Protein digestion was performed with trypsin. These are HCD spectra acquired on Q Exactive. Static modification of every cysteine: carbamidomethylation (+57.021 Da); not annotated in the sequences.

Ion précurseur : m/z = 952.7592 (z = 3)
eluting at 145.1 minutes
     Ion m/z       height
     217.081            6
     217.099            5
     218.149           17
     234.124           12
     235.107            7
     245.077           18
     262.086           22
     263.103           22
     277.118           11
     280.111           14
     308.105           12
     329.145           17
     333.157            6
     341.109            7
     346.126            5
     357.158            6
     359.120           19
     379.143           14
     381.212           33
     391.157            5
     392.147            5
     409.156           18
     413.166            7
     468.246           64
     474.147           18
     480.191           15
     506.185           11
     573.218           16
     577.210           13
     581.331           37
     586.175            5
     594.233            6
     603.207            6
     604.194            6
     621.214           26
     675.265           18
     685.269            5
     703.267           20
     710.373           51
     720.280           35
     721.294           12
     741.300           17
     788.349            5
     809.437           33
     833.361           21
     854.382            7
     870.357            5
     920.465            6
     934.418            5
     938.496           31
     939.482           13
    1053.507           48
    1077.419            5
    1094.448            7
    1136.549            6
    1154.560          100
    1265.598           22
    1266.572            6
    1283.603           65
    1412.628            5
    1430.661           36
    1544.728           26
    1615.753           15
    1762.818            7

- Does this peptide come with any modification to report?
  Modifications to report: none.

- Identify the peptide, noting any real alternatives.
    FDENDVITCFANFETDEVELSYAK (confidence 0.99)

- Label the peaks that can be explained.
  y2 = 218.149, y3 = 381.212, y4 = 468.246, y5 = 581.331, y6 = 710.373, y7 = 809.437, y8 = 938.496, y9 = 1053.507, y10 = 1154.560, y11 = 1283.603, y12 = 1430.661, y13 = 1544.728, y14 = 1615.753, y15 = 1762.818, b2 = 263.103, b3 = 392.147, b4 = 506.185, b5 = 621.214, b6 = 720.280, b7 = 833.361, b8 = 934.418, b9 = 1094.448, y8-H2O = 920.465, y10-H2O = 1136.549, y11-H2O = 1265.598, y11-NH3 = 1266.572, b5-H2O = 603.207, b5-NH3 = 604.194, b6-NH3 = 703.267, b9-NH3 = 1077.419, a2 = 235.107, internal TD = 217.081, internal DE = 245.077, internal TC = 262.086, internal FE = 277.118, internal CF-CO = 280.111, internal CF = 308.105, internal NDV = 329.145, internal FAN = 333.157, internal DEN-H2O = 341.109, internal ETD = 346.126, internal DEN = 359.120, internal CFA = 379.143, internal TCF = 409.156, internal DEND = 474.147, internal TCFA = 480.191